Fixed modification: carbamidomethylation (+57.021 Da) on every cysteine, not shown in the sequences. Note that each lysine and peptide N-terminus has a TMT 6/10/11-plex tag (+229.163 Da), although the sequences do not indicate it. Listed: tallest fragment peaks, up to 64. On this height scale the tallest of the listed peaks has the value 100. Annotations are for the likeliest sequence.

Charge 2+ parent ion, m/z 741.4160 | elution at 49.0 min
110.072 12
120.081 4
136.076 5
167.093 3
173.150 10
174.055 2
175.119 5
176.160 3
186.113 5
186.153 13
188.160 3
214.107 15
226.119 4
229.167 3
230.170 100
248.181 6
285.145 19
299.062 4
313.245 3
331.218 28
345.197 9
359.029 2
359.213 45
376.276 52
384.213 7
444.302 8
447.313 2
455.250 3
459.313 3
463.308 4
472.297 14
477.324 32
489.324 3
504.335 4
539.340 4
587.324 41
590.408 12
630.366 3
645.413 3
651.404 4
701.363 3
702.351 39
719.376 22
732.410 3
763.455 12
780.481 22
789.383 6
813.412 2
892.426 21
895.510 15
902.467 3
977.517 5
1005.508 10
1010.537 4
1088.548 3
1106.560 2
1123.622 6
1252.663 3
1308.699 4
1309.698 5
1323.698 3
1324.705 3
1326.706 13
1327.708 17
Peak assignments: 230.170: tag ion, 376.276: y1, 359.213: b1, 587.324: b3, 702.351: b4, 477.324: y2, 331.218: a1, 780.481: y4, 892.426: b5, 895.510: y5, 472.297: b2, 590.408: y3, 763.455: y4-NH3, 1005.508: b6, 444.302: a2, 1123.622: y7, 977.517: a6, 1010.537: y6, 1088.548: b7-H2O, 732.410: p-H2O²⁺, 459.313: y2-H2O, 1106.560: b7
Match: ELDDW(kyn)LTK
Estimated probability: 90%
Elemental formula: C61[13C]8H110N12[15N]2O21
Monoisotopic mass: 1480.8179 Da
Backbone bonds with an ion: 7 of 7
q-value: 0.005
Organism: Mus musculus
Precursor neutral mass: 1480.817 Da
Residues whose order the peaks leave open: none

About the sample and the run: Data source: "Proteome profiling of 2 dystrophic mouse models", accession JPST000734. The sample under study is from Mus musculus. The proteins were cleaved with trypsin. The instrument in this experiment was Q Exactive; ions were fragmented by HCD.